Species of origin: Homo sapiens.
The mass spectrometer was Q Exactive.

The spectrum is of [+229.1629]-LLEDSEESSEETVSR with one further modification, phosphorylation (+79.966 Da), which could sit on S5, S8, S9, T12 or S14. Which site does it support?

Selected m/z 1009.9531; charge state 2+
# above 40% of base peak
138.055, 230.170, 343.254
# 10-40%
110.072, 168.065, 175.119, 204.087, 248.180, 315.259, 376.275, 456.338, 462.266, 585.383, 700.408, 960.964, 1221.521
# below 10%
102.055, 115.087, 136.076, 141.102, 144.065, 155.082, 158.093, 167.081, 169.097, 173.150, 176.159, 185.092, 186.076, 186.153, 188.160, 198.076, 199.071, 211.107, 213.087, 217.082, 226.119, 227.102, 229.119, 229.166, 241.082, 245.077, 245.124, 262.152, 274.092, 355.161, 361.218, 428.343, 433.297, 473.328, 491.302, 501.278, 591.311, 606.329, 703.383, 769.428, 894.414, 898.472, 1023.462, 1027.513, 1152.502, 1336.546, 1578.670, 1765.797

Position of the modification: S5. Written out: [+229.1629]-LLEDS[+79.9663]EESSEETVSR. ion(s): y8 at 894.414, y9 at 1023.462 and y10 at 1152.502 | fits: S5 | does not fit: S8. Agreement with y8 at 894.414, y9 at 1023.462 and y10 at 1152.502 is found for S5 but not for S9. ion(s): y4 at 462.266, y5 at 591.311 and y8 at 894.414 | fits: S5 | does not fit: T12.

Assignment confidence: 99%
Peak assignments: tag ion = 230.170, b1 = 343.254, a1 = 315.259, b4 = 700.408, y1 = 175.119, b2 = 456.338, b3 = 585.383, y4 = 462.266, p-H3PO4++ = 960.964, y11-H3PO4 = 1221.521, Imm-E = 102.055, b5-H3PO4 = 769.428, y1-NH3 = 158.093, y5 = 591.311, y2-NH3 = 245.124, y12-H3PO4 = 1336.546, a2 = 428.343, y2 = 262.152, y8 = 894.414, y14-H3PO4 = 1578.670, b6-H3PO4 = 898.472, y10 = 1152.502, b7-H3PO4 = 1027.513, y3 = 361.218, y9 = 1023.462